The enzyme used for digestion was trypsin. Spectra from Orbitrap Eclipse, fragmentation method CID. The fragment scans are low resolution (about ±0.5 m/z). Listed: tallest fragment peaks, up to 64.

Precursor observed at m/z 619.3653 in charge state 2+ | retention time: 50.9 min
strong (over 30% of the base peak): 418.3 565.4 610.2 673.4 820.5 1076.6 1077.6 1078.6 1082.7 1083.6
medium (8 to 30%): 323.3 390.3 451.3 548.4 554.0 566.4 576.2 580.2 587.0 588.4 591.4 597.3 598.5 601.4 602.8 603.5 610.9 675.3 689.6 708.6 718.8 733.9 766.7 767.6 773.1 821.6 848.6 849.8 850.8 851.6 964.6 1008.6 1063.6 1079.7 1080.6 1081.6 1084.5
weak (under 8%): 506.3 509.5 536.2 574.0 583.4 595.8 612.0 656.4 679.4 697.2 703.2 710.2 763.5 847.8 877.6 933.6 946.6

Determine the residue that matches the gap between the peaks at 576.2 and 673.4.
Measured gap 97.2 versus residue mass 97.1: a match to proline (P).

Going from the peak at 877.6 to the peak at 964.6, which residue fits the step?
The interval measures 87.0 and matches serine (S), residue mass 87.0.

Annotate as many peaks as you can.
390.3 [a1] | 418.3 [b1 or y4] | 565.4 [b2] | 566.4 [b2 iso1] | 576.2 [y6] | 610.2 [p-H2O^2+] | 656.4 [y7-NH3] | 673.4 [y7] | 763.5 [b4] | 820.5 [y8] | 821.6 [y8 iso1] | 877.6 [b6] | 946.6 [b7-H2O] | 964.6 [b7] | 1063.6 [b8]

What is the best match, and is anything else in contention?
  (+304.21)-LFPTGGSVR 0.99

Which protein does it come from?
Laminin subunit alpha-5 (LAMA5, O15230), residues 3080 to 3088.

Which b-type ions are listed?
b2, b4, b6, b7 and b8.